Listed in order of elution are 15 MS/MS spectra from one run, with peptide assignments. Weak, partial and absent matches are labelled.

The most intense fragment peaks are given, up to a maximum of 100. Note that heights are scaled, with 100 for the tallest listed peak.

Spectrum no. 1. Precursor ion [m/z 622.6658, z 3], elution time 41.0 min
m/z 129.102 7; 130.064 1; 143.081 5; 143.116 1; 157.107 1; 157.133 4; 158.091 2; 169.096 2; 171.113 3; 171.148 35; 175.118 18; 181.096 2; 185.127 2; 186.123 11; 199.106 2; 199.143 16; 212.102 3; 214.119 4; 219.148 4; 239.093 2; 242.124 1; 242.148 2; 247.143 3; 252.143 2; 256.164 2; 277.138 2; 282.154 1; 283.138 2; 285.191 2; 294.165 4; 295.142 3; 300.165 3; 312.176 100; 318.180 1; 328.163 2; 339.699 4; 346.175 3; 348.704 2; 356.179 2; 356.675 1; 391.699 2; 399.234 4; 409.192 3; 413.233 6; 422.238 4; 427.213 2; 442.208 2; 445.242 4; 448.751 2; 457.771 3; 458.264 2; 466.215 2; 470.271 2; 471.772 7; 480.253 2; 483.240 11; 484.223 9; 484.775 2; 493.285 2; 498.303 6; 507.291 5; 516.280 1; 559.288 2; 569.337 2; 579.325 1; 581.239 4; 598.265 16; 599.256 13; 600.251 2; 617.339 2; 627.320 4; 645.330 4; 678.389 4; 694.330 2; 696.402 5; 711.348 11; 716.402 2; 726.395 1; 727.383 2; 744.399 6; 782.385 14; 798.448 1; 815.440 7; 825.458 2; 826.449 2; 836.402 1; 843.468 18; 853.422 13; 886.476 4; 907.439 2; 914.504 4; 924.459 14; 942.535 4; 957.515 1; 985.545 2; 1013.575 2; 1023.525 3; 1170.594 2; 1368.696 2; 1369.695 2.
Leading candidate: VVGKNPTFVAAALN(deam)GNHR, probability 65%; alternatively VVGKNPTFVAAALNGN(deam)HR, probability 35%
Protein match: Cyanate hydratase (cynS, A0A0K2GAS4)
Neutral mass: 1864.976 Da
Peak annotations for the leading candidate:
ion	m/z
y2	312.176
a2	171.148
y1	175.118
b8	843.468
b2	199.143
y5	598.265
y9	924.459
y7	782.385
y8	853.422
y4	483.240
internal GK	186.123
y6	711.348
b9^2	471.772
b5	498.303
b8-H2O^2	413.233
internal AA	143.081
b10^2	507.291
b7	696.402
y2-H2O	294.165
b7-H2O	678.389
b9	942.535
y5-NH3	581.239
internal PTFV	445.242
internal FV-CO	219.148
b8^2	422.238
internal AL-CO	157.133
internal AAA	214.119
internal VGKN	399.234
y12-H2O^2	627.320
b7-H2O^2	339.699
internal VA	171.113
y10	1023.525
internal FV	247.143
internal GKN	300.165
internal NP	212.102
internal PTF	346.175
y3-NH3	409.192
b8-H2O	825.458
b8-NH3	826.449
y6-NH3	694.330
y8^2	427.213
internal PT	199.106
y6^2	356.179
internal VAA	242.148
b3	256.164
internal PTF-H2O	328.163
b7^2	348.704
y4-NH3	466.215
b10	1013.575
y11	1170.594
y9-NH3	907.439
internal AL	185.127
y1-NH3	158.091
y13 M+1	1369.695
y7^2	391.699
internal PT-H2O	181.096
y13	1368.696
internal VGK	285.191
internal VA-CO	143.116
y1-H2O	157.107
internal FVA	318.180
internal PTFVA	516.280
y4^2	242.124
y8-NH3	836.402

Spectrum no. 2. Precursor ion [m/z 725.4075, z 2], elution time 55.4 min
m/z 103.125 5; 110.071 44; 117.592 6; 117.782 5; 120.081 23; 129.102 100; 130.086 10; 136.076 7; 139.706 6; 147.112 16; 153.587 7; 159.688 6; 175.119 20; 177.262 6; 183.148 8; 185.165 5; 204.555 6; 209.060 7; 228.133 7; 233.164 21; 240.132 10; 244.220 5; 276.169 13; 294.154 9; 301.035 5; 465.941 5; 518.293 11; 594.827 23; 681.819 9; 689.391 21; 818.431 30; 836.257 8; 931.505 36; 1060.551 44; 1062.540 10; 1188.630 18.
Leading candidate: LFKELETNVSLR selected as M+1, probability 99%
Mods: none
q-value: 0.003
Protein match: Large ribosomal subunit assembly factor BipA (bipA, A0A0K2GJ89)
Neutral mass: 1448.800 Da (M+1 peak)
Peak annotations:
ion	m/z
y9	1060.551
y8	931.505
y7	818.431
y10^2	594.827
imm F	120.081
y6	689.391
a2	233.164
y1	175.119
y10	1188.630
internal FK	276.169
b4	518.293

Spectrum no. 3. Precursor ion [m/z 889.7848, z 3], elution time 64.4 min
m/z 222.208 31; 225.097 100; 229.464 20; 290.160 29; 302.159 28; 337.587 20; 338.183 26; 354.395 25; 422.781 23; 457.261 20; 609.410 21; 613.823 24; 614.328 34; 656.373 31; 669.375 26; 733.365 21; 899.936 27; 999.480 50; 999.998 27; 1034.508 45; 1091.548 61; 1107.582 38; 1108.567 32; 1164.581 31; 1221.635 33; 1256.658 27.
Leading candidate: HSLFLAAQGYHVDAIDRDEPALAR selected as M+2, probability 90%
Mods: none
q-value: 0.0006
Protein match: 7,8-dihydroneopterin aldolase (NITMOv2_1436, A0A0K2GA86)
Neutral mass: 2666.333 Da (M+2 peak)
Peak annotations:
ion	m/z
b2	225.097
y19^2	1034.508
y11^2 M+1	614.328
y21^2	1164.581
y6	656.373
b3	338.183
b6	669.375
y11^2	613.823

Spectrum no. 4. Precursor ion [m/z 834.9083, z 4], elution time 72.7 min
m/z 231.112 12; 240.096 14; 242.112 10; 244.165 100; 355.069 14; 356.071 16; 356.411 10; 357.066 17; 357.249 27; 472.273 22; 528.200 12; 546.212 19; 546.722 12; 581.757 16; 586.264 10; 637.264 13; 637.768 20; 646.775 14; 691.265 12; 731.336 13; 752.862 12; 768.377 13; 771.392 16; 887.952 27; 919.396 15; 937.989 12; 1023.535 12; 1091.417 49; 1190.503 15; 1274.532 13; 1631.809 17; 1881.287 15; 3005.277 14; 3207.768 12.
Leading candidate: MAMGHYLDGDVTAVVGTHTHVQTADEQILPK selected as M+2, probability 90%
Mods: none
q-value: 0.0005
Protein match: Metallophosphoesterase (NITMOv2_4169, A0A0K2GI66)
Neutral mass: 3335.604 Da (M+2 peak)
Peak annotations:
ion	m/z
y2	244.165
b10	1091.417
y16^2	887.952
y3	357.249
b12-H2O^2 M+1	637.768
b10^2	546.212
b11	1190.503
b8	919.396
b14^2	731.336
b12-H2O^2	637.264
b5	528.200
b6	691.265

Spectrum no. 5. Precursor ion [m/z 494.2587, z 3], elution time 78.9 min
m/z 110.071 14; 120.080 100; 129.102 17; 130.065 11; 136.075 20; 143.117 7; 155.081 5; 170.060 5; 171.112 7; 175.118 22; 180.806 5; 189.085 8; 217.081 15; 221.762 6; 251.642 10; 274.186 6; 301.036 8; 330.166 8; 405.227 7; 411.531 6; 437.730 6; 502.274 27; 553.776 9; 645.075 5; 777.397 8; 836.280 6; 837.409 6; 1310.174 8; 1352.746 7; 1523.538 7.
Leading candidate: SEILYPGAFPMVR selected as M+1, probability 99%
Mods: none
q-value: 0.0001
Protein match: TIGR00266 family protein (NITMOv2_4561, A0A0K2GJ25)
Neutral mass: 1479.754 Da (M+1 peak)
Peak annotations:
ion	m/z
imm F	120.080
y4	502.274
y1	175.118
imm Y	136.075
b2	217.081
y4^2	251.642
a2	189.085
b3	330.166
y7	777.397
y3	405.227
y8^2	437.730
y2	274.186
internal PG	155.081

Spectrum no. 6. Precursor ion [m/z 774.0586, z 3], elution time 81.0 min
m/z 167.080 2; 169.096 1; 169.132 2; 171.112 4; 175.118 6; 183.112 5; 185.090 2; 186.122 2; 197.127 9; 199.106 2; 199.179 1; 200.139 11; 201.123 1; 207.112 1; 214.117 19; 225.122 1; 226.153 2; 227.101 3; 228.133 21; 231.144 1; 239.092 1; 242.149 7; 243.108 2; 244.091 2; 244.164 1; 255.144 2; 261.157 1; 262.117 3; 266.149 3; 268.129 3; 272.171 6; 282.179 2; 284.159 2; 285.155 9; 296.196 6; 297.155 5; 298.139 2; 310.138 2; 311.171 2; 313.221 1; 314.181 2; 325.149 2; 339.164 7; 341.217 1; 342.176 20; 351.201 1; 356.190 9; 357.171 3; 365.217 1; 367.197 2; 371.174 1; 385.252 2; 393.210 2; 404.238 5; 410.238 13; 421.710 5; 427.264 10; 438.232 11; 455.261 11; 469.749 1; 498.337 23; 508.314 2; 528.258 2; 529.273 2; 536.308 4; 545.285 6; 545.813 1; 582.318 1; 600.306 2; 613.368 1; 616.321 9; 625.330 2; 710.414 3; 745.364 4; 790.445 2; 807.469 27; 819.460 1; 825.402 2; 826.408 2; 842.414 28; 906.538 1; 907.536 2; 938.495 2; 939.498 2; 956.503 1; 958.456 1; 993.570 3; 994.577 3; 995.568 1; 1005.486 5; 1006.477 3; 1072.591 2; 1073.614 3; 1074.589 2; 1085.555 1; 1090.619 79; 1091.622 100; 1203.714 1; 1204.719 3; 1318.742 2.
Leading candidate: LQDPKQDLFNLYPEAPLC(cam)R selected as M+3, probability 98%
Mods: carbamidomethylation on C18
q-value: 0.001
Protein match: Ferredoxin (NITMOv2_0694, A0A0K2G870)
Neutral mass: 2319.154 Da (M+3 peak)
Peak annotations:
ion	m/z
y7	842.414
y5	616.321
b2	242.149
b3-H2O	339.164
y4	545.285
y1	175.118
y8	1005.486
y7^2	421.710
y6	745.364
b3	357.171
b7 M+1	826.408
y4-NH3	528.258
b8 M+1	939.498
b8	938.495
b10^2	600.306
b7	825.402
b8^2	469.749
b2-NH3	225.122
b9	1085.555
b5	582.318

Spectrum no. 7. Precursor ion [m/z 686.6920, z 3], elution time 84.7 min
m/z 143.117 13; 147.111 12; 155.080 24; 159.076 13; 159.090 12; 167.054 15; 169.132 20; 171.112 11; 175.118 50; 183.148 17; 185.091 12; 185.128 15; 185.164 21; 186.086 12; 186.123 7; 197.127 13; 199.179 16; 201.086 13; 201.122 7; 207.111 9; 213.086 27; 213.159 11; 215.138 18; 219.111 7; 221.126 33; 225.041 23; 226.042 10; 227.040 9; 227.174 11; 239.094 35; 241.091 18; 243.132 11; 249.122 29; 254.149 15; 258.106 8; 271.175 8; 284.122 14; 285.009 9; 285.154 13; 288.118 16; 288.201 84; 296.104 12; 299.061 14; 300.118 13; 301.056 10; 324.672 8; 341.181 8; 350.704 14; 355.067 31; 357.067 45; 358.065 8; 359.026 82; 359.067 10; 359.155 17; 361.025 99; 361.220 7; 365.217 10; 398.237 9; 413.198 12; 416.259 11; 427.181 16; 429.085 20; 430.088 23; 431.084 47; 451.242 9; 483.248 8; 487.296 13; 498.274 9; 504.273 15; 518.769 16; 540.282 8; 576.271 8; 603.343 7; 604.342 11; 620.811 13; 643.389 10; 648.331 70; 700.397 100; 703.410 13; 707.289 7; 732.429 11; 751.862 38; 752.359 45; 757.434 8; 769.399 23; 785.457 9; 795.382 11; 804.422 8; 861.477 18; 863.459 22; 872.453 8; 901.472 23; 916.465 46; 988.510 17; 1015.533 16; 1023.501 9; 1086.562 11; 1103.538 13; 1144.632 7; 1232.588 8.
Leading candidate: MKVIEIAFTC(cam)YPVTDLR selected as M+2, probability 99%
Mods: carbamidomethylation on C10
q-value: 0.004
Protein match: Putative Lactoylglutathione lyase (NITMOv2_0453, A0A0K2G7P0)
Neutral mass: 2057.054 Da (M+2 peak)
Peak annotations:
ion	m/z
y6	700.397
y2	288.201
y1	175.118
y7	863.459
y4	504.273
y6^2	350.704
y5 M+1	604.342
b7	785.457
y2-NH3	271.175
y5	603.343

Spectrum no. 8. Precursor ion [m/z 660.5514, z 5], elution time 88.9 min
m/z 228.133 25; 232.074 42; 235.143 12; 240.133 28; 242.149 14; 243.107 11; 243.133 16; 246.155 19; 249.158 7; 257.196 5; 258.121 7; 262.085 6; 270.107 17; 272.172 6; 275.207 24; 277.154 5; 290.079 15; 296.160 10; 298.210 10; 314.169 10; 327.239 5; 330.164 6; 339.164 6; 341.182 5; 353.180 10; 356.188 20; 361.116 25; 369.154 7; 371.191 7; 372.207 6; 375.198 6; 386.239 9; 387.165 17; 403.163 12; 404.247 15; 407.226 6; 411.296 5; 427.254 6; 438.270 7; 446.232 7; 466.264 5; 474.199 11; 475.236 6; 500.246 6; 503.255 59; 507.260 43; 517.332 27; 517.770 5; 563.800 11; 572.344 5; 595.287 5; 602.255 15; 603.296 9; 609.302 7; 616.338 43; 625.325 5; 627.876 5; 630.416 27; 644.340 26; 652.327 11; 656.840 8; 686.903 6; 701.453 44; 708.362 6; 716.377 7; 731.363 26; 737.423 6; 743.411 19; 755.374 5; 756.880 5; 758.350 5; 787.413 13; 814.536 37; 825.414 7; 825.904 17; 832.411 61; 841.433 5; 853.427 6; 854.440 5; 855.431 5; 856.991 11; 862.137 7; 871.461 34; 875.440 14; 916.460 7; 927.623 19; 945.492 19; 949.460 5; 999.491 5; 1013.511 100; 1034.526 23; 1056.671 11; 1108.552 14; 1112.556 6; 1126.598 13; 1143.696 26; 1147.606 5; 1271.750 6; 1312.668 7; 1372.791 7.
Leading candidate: AC(cam)ELAGIYVDDHKLPAATTQSELLALIEKK selected as M+1, probability 99%
Mods: carbamidomethylation on C2
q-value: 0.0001
Protein match: Bifunctional protein FolD (folD, A0A0K2G8C4)
Neutral mass: 3297.721 Da (M+1 peak)
Peak annotations:
ion	m/z
y6	701.453
b2	232.074
y7	814.536
internal PAA	240.133
y4	517.332
y5	630.416
y10	1143.696
b3	361.116
y2	275.207
y8	927.623
y3	404.247
b6	602.255
internal LAG	242.149
internal C(cam)EL	403.163
y9	1056.671
y16^2	856.991
b4	474.199
internal LLA	298.210
internal ELA	314.169
internal ELA-H2O	296.160
y3-H2O	386.239
internal ELAG	371.191
y12	1372.791
internal ELLA	427.254
y12^2	686.903
y11	1271.750
y13^2	737.423
internal SEL	330.164
y10^2	572.344
internal LLAL	411.296
y2-H2O	257.196
internal PAAT	341.182

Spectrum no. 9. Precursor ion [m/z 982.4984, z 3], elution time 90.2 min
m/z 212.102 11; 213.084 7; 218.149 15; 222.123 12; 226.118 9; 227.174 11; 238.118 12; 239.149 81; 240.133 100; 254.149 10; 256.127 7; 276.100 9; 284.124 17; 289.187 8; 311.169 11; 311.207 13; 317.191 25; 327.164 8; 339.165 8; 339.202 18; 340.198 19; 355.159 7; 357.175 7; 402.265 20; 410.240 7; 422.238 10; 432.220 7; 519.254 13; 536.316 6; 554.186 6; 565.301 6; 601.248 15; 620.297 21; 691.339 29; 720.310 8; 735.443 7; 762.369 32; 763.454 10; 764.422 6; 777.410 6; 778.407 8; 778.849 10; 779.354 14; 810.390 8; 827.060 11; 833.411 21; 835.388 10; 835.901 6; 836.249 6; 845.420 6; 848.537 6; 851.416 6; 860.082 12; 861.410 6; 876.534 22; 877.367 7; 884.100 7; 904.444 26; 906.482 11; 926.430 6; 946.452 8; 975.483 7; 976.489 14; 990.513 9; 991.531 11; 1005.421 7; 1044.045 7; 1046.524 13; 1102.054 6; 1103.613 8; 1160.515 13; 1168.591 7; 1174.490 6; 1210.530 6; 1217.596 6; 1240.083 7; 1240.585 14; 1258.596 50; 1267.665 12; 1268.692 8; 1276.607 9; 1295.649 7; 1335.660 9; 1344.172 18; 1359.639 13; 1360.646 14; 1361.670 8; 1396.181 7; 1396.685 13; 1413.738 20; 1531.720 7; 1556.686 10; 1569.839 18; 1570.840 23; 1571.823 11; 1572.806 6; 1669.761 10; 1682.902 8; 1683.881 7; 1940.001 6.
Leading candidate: QKPSATEDFEQLGVFYLGRPYDLAAK selected as M+2, probability 90%
Mods: none
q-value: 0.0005
Protein match: ATP-binding protein (NITMOv2_0506, A0A0K2G8N2)
Neutral mass: 2944.473 Da (M+2 peak)
Peak annotations:
ion	m/z
b2-NH3	240.133
b2-H2O	239.149
y14 M+1	1570.840
y12	1413.738
y4	402.265
y14	1569.839
y24^2	1344.172
y2	218.149
internal PSA-H2O	238.118
y24-NH3^2	1335.660
y9	990.513
y3	289.187
y10	1103.613
y15	1682.902
y7 M+1	778.407
internal PSA	256.127
internal PSAT	357.175
y18^2	1044.045
y23^2	1295.649
y7	777.410
y17	1940.001

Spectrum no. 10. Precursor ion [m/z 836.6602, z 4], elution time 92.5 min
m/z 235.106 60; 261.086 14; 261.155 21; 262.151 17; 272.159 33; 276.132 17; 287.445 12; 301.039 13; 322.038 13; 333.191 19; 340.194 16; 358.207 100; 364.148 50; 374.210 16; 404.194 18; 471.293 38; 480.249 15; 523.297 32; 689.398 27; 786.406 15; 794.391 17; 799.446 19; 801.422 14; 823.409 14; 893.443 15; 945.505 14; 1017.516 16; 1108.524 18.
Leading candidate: YAEMAQQFQWEVSVIKDDKTANAFALPGGK selected as M+1, probability 20%; alternatively YAEMAQQFQ(deam)WEVSVIKDDKTANAFALPGGK, probability 10%; alternatively YAEMAQ(deam)QFQWEVSVIKDDKTANAFALPGGK, probability 10%; alternatively YAEMAQQ(deam)FQWEVSVIKDDKTANAFALPGGK, probability 10%; alternatively anything else, probability 50%
Neutral mass: 3342.612 Da (M+1 peak)
Peak annotations for the leading candidate:
ion	m/z
y4	358.207
b2	235.106
b3	364.148
y5	471.293
y7	689.398
y3	261.155
internal QF	276.132
y4-H2O	340.194
y10	945.505

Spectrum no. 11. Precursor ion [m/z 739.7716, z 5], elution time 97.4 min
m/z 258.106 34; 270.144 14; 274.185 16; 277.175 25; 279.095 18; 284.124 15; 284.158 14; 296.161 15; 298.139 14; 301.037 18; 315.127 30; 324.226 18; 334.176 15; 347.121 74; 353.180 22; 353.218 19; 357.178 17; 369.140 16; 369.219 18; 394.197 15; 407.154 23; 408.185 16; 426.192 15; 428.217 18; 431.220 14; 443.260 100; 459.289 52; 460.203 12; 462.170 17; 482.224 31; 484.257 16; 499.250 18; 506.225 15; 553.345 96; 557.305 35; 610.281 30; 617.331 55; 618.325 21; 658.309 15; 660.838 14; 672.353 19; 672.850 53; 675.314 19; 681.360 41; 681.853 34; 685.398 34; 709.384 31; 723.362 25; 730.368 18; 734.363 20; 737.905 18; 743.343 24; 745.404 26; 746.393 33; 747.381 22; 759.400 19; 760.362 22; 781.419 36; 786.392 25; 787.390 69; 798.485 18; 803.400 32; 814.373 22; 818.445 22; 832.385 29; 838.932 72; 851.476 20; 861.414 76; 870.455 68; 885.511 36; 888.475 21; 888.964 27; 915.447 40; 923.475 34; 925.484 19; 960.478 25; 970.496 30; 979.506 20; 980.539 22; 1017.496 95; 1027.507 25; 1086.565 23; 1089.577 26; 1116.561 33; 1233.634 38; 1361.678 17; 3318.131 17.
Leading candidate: VIMDSQSAPLLQGAEVDYVDSLQGSGFSIKNPQAK selected as M+2, probability 80%; alternatively VIMDSQSAPLLQ(deam)GAEVDYVDSLQGSGFSIKNPQAK selected as M+1, probability 5%
Protein match: Iron-sulfur cluster insertion protein ErpA 2 (erpA, A0A0K2GHP6)
Neutral mass: 3693.822 Da (M+2 peak)
Peak annotations for the leading candidate:
ion	m/z
y4	443.260
y16^2	838.932
y12^2	617.331
y13-NH3^2	672.850
y13^2	681.360
y8	885.511
y15^2	781.419
y5	557.305
y6	685.398
internal GAE	258.106
b8	832.385
y19^2	1027.507
b7-H2O	743.343
b8-H2O	814.373
y17^2	888.475
y13-H2O^2	672.353
internal PLL	324.226
y14^2	737.905
y7	798.485
internal GAEV	357.178

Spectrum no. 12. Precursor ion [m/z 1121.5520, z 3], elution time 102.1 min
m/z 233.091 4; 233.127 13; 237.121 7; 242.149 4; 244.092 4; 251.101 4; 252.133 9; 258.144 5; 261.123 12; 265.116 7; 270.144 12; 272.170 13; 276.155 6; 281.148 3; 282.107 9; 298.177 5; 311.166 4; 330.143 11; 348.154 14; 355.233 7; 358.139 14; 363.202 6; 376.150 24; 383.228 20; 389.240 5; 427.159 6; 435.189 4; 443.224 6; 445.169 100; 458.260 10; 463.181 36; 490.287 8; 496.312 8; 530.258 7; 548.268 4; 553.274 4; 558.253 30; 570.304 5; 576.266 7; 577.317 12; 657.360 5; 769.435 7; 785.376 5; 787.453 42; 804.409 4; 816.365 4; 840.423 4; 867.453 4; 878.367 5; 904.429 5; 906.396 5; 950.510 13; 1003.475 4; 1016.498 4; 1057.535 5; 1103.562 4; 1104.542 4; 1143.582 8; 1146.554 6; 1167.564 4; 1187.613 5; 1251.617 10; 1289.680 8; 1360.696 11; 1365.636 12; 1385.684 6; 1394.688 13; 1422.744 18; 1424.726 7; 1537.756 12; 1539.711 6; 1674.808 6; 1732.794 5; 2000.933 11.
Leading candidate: DPYSIPTALIC(cam)LENTHN(deam)SGGGTIYPLSTIEK, probability 75%; alternatively DPYSIPTALIC(cam)LEN(deam)THNSGGGTIYPLSTIEK, probability 5%; alternatively anything else, probability 20%
Protein match: L-allo-threonine aldolase (ltaA, A0A0K2GAZ3)
Neutral mass: 3361.634 Da
Peak annotations for the leading candidate:
ion	m/z
b4-H2O	445.169
y7	787.453
b4	463.181
b5-H2O	558.253
b3	376.150
internal IPTA	383.228
y14	1422.744
b3-H2O	358.139
a3	348.154
y8	950.510
internal PY-CO	233.127
internal PY	261.123
internal PTA	270.144
y5	577.317
y15	1537.756
y19-H2O	2000.933
internal PTA-H2O	252.133
internal PTALI	496.312
y4	490.287
y7-H2O	769.435
b5	576.266
y2	276.155
y26-NH3^2	1385.684
y21^2	1146.554
y2-H2O	258.144
y3	389.240
b16-H2O^2	904.429
internal SIP	298.177
internal YS	251.101
internal EN	244.092
a4	435.189
internal YS-H2O	233.091
a5	548.268

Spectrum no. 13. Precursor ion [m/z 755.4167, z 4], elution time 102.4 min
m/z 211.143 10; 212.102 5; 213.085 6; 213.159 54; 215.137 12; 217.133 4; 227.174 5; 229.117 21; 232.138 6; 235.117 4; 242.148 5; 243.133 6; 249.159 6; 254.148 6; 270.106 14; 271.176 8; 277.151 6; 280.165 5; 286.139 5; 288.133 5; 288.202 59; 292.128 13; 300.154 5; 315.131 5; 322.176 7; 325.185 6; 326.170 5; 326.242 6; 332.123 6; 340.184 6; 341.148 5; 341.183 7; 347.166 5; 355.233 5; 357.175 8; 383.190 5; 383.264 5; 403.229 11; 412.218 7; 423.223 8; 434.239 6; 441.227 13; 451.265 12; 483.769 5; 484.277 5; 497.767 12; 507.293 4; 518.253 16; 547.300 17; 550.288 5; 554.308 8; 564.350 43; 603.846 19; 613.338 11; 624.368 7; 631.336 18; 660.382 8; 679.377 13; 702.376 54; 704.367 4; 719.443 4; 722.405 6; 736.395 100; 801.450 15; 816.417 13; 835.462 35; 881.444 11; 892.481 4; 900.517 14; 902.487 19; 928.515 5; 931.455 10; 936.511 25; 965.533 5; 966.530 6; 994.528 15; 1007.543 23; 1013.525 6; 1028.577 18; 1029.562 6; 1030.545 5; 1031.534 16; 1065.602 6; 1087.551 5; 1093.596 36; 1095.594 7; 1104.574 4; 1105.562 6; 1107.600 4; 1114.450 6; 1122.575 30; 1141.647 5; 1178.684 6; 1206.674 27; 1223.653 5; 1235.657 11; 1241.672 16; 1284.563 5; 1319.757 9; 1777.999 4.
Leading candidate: VLPLRQEEGAIIVAATDPLETVALDDLR selected as M+1, probability 99%
Mods: none
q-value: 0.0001
Protein match: protein-secreting ATPase (gspE, A0A0K2GD48)
Neutral mass: 3017.638 Da (M+1 peak)
Peak annotations:
ion	m/z
y2	288.202
b2	213.159
y6	702.376
b10	1093.596
b11	1206.674
b11^2	603.846
y8	902.487
y5	631.336
b10^2	547.300
y9	1031.534
y4	518.253
y11	1241.672
y7	801.450
y3	403.229
b12	1319.757
b12^2	660.382
y2-NH3	271.176
internal PLE-H2O	322.176
internal PLE	340.184
y9-H2O	1013.525
internal IIV	326.242
a11	1178.684
a10	1065.602
b8 M+1	966.530
b18-H2O^2	928.515
b8	965.533
internal DPL	326.170
internal ALD	300.154
internal GAI	242.148
y11-H2O	1223.653
internal GAII	355.233

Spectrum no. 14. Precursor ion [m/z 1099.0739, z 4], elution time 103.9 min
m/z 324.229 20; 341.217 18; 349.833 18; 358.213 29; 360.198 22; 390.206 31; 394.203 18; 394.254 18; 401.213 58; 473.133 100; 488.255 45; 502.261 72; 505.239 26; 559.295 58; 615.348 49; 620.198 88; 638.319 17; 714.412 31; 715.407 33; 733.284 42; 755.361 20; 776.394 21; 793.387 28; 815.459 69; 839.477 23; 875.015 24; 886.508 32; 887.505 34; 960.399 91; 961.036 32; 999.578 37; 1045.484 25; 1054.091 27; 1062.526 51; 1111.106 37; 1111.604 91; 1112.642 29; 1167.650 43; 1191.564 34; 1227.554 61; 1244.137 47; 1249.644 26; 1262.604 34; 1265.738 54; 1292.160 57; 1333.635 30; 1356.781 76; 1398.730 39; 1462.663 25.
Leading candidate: VLTTKGDVLEIDNPAELPPPNSIESFEEPFILATVITPER selected as M+2, probability 80%; alternatively VLTTKGDVLEIDNPAELPPPN(deam)SIESFEEPFILATVITPER selected as M+1, probability 5%; alternatively anything else, probability 15%
Protein match: Elongation factor 4 (lepA, A0A0K2GGF0)
Neutral mass: 4392.266 Da (M+2 peak)
Peak annotations for the leading candidate:
ion	m/z
y12	1356.781
y4	502.261
y7	815.459
y3	401.213
y23^2	1292.160
y5	615.348
b13	1398.730
y9	999.578
y8 M+1	887.505
b7	715.407
y8	886.508
y6	714.412
internal PFI	358.213

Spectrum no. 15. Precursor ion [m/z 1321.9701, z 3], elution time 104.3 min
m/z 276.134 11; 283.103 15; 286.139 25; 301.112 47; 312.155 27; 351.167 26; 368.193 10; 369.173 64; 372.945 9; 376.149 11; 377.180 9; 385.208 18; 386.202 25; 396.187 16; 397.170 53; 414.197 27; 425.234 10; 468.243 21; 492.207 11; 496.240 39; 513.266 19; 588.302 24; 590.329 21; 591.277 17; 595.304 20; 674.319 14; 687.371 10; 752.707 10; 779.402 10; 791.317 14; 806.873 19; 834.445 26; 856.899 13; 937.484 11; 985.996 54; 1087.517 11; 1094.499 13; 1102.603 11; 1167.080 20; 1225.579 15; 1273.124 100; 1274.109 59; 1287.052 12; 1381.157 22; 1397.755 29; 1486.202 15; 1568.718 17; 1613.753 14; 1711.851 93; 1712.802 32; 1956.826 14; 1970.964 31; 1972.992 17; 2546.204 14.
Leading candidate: QDGIVVDTFQVTDPDYAGAPPADRLESVGDMIC(cam)AVLK selected as M+1, probability 85%; alternatively anything else, probability 15%
Mods: carbamidomethylation on C33
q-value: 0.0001
Protein match: Bifunctional uridylyltransferase/uridylyl-removing enzyme (glnD, A0A0K2GAR8)
Neutral mass: 3962.888 Da (M+1 peak)
Peak annotations:
ion	m/z
y24^2	1273.124
y18^2	985.996
b4-NH3	397.170
b3	301.112
b5-NH3	496.240
b4	414.197
y7	834.445
a4	386.202
internal DGI	286.139
y11-NH3^2	588.302
y26^2	1381.157
y5	590.329
b6-NH3	595.304
y22^2	1167.080
b5	513.266
internal DGIV	385.208
b4-H2O	396.187
y28-NH3^2	1486.202
b3-H2O	283.103
b15-NH3	1613.753
internal DTFQ	492.207
internal PDY	376.149
y17^2	937.484
internal FQ	276.134
internal TFQ	377.180

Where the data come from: Sample source (organism): Nitrospira moscoviensis. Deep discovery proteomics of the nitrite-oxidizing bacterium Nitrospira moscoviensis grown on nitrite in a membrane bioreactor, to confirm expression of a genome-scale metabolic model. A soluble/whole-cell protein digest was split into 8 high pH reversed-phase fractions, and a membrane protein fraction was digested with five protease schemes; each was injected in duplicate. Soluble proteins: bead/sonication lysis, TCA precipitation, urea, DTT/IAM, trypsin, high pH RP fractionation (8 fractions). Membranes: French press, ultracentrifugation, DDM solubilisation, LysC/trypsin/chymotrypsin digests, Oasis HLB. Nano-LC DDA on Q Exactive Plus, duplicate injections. The proteins were cleaved with trypsin.